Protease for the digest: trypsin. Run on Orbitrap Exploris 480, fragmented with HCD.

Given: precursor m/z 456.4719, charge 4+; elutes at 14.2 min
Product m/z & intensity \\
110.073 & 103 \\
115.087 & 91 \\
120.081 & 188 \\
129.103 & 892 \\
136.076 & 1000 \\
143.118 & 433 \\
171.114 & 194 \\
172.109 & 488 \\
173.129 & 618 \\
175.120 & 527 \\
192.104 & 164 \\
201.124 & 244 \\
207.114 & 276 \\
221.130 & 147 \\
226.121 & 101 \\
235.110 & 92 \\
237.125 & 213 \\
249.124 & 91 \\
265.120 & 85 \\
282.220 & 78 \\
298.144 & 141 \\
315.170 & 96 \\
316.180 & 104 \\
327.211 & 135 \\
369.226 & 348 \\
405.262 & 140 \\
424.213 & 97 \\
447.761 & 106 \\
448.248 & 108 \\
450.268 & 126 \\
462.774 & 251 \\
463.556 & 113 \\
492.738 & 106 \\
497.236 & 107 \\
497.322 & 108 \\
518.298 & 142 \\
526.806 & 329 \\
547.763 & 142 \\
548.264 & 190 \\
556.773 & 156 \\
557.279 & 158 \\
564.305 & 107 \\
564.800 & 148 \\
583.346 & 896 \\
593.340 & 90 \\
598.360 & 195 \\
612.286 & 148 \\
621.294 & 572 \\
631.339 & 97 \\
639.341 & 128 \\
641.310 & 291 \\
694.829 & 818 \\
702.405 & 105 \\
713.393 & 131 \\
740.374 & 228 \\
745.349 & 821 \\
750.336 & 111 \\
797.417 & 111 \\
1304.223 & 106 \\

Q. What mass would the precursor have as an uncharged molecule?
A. The calculation (m/z − 1.00728) × 4 returns 1821.858 Da.

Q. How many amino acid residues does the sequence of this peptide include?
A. The peptide is 14 residues long.

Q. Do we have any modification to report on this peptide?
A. No modifications to list.

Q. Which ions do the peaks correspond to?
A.
175.12  y1
631.34  y4
316.18  y4++
424.21  y6++
492.74  y7++
556.77  y8++
621.29  y9++
694.83  y10++
463.56  y10+++
745.35  y11++
497.24  y11+++
171.11  b2
450.27  y3-H2O
547.76  y8-H2O++
548.26  y8-NH3++
612.29  y9-H2O++
143.12  a2
207.11  int(AY-CO)
221.13  int(TF-CO)
235.11  int(AY)
237.13  int(YT-CO)
249.12  int(TF)
265.12  int(YT)
110.07  immonium H
120.08  immonium F
136.08  immonium Y
557.28  y8++ isotope

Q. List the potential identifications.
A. VAYTFEQHTDYHRR
Reliability: 99%

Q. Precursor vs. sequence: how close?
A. Using the theoretical m/z of 456.4709, one obtains an error of +2.1 ppm.

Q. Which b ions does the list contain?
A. b2.